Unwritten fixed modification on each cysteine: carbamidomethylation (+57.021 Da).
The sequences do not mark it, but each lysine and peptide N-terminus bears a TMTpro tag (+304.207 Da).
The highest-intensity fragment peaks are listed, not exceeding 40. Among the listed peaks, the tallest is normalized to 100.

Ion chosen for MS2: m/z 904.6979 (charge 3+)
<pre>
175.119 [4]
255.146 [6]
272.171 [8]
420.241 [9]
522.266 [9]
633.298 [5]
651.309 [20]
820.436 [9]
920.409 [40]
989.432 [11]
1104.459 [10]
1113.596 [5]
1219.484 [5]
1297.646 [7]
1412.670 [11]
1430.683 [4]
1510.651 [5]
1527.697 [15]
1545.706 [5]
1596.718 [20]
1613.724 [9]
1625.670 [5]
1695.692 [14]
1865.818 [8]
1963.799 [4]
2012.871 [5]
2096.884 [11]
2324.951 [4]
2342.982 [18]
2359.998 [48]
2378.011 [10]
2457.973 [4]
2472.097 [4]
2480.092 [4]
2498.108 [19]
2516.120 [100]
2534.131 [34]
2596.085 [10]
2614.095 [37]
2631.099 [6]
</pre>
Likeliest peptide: DLGTEHRS(ph)DDDS(ph)PGDESYPR
Probability correct: 99%
PTMs: phosphorylation on S8 and phosphorylation on S12
Calculated mass: 2711.0710 Da
Error: +0.3 ppm
Matched intensity: 34%
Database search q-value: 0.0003
Precursor neutral mass: 2711.072 Da
Identified fragments: 175.119 y1, 255.146 y2-NH3, 272.171 y2, 420.241 b1, 522.266 y4, 633.298 y5-H2O, 651.309 y5, 820.436 b5, 920.409 y8, 989.432 y9-H3PO4, 1104.459 y10-H3PO4, 1113.596 b7, 1219.484 y11-H3PO4, 1297.646 b9-H3PO4, 1412.670 b10-H3PO4, 1510.651 b10, 1527.697 b11-H3PO4, 1625.670 b11, 1963.799 b15-H3PO4

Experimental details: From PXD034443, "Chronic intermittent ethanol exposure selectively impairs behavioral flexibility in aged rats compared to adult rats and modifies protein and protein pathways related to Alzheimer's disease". Taxon: Rattus norvegicus. Conditions of this sample: material: hippocampus; time: young adult (8 weeks old at start); extract: phosphopeptide enrichment; tmt mix: ethanol gavage and water gavage rats; fraction: 3. The sample was digested using trypsin. Instrument: Q Exactive HF.